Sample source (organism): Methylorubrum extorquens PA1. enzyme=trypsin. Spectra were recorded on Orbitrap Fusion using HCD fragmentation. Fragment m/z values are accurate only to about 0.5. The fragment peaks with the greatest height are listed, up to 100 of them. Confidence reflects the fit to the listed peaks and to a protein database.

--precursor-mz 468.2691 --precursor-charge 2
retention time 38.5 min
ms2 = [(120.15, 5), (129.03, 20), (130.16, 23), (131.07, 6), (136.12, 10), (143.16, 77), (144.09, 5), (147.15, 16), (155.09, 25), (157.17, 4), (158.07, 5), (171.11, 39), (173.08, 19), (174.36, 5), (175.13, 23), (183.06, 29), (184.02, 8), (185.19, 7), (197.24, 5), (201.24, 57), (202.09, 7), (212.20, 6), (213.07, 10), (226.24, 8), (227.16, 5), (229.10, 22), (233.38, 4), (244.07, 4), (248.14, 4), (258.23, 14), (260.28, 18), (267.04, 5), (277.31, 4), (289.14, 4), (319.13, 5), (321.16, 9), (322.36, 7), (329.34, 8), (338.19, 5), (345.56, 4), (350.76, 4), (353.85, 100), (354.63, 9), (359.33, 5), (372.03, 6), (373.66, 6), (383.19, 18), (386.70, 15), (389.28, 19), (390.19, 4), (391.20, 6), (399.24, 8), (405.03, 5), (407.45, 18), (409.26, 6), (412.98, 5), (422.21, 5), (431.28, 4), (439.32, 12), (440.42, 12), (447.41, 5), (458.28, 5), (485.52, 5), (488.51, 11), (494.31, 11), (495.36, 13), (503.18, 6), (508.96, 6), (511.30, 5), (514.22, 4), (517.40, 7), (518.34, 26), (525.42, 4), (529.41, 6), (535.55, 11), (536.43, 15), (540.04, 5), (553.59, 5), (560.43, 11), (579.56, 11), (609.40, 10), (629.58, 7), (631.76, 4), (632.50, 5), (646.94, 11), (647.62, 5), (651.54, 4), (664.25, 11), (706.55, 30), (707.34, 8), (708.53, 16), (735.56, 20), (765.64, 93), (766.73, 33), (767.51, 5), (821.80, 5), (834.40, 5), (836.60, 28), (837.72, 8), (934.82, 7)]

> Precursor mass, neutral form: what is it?
The expression (m/z − 1.00728) × 2 evaluates to 934.524 Da.

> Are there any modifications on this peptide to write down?
No, none.

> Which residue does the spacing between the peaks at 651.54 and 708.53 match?
Gap: 56.99 | Match: glycine (G) | Residue mass: 57.02

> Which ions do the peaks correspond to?
175.13 y1 +R, 389.28 y3 +TL, 488.51 y4 +V, 651.54 y5 +Y, 708.53 y6 +G, 765.64 y7 +G, 383.19 y7++, 836.60 y8 +A, 171.11 b2 +VA, 157.17 y1-H2O, 529.41 b6-H2O, 143.16 a2, 136.12 Imm-Y, 390.19 y3 M+1, 766.73 y7 M+1, 837.72 y8 M+1

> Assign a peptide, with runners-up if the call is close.
VAGGYVTLR
Conf.: almost certain, 99%